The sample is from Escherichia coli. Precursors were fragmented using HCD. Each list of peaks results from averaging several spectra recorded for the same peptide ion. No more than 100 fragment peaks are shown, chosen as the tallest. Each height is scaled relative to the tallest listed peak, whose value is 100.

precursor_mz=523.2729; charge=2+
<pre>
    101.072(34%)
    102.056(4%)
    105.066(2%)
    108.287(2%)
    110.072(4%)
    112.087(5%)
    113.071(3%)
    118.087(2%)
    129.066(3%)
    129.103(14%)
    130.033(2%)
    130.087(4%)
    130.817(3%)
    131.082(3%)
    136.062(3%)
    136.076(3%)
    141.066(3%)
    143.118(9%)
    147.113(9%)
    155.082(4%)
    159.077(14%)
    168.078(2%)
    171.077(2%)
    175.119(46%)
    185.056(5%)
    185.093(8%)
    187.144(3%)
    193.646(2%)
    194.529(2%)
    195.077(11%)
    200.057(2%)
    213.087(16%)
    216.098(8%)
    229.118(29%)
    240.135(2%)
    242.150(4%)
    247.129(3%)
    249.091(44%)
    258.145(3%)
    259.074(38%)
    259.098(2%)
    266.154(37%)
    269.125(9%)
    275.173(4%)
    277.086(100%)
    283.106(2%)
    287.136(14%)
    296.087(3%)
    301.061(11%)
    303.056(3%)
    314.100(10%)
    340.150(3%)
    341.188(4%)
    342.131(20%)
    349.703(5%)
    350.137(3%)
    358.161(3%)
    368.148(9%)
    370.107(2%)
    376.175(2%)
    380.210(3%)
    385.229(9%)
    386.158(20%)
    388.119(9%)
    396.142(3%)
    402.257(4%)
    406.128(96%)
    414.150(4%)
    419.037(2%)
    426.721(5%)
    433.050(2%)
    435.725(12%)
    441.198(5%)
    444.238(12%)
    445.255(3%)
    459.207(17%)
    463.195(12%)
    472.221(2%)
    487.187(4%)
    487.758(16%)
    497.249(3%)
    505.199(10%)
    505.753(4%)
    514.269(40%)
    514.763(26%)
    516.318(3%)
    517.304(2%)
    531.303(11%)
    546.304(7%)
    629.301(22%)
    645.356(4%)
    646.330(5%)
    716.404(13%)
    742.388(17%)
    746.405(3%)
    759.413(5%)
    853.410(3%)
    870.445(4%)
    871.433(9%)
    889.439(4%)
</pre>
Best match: ASQLDEARR, 99%
Modified residues: none
Matched intensity: 36%
Bond coverage: 7 of 8
Protein: 4-hydroxy-3-methylbut-2-en-1-yl diphosphate synthase (flavodoxin) (ispG, P62620)
Residues: 356-364
Species: Escherichia coli
Order not fixed by the main ion series: A7-R8
Interpreted peaks: immonium Q at 101.072, immonium E at 102.056, immonium R-17 at 112.087, a2 at 131.082, b2-18 at 141.066, b2 at 159.077, y1 at 175.119, y4^2 at 266.154, b3-18 at 269.125, b3 at 287.136, int(LDE-18) at 340.150, int(LDE) at 358.161, y6^2 at 380.210, y3-17 at 385.229, y3 at 402.257, y7-17^2 at 435.725, y7^2 at 444.238, int(DEAR) at 472.221, y8^2 at 487.758, prec-18^2 at 514.269, prec-17^2 at 514.763, y4 at 531.303, y5-17 at 629.301, y5 at 646.330, y6-17 at 742.388, y6 at 759.413, b8-18 at 853.410, y7-17 at 870.445, b8 at 871.433